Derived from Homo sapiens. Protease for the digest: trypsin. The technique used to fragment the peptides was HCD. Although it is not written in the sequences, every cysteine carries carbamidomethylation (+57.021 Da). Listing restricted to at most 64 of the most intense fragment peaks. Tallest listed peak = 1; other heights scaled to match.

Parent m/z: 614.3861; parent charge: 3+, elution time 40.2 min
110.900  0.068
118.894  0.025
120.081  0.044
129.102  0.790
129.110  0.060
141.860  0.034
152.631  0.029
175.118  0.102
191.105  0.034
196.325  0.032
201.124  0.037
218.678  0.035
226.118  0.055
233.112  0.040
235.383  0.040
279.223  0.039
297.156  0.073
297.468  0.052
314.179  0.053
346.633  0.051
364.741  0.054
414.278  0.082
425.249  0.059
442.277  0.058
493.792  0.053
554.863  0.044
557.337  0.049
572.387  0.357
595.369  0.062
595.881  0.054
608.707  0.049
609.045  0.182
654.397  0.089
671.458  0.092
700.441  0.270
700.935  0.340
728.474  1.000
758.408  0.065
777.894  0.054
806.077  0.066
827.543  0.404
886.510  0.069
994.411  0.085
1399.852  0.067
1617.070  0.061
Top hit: KNAKPLSFKVGVGKVIR 0.99
Chemical formula: C85H149N25O20 | Explained intensity: 56% | Protein's organism: Homo sapiens | Observed mass: 1840.136 Da | Order not shown by the fragments: K1-A3, P5-L6, S7-F8, G13-I16
Labelled peaks: 728.474 = y7, 827.543 = y8, 572.387 = y5, 700.441 = y13 2+, 175.118 = y1, 671.458 = y6, 414.278 = y8 2+, 297.156 = b3-NH3, 886.510 = b8, 1399.852 = y13, 595.369 = y11 2+, 425.249 = b4-NH3, 442.277 = b4, 226.118 = b2-NH3, 364.741 = y7 2+, 314.179 = b3, 608.707 = prec-NH3 3+, 557.337 = b10 2+, 120.081 = imm F, 201.124 = internal LS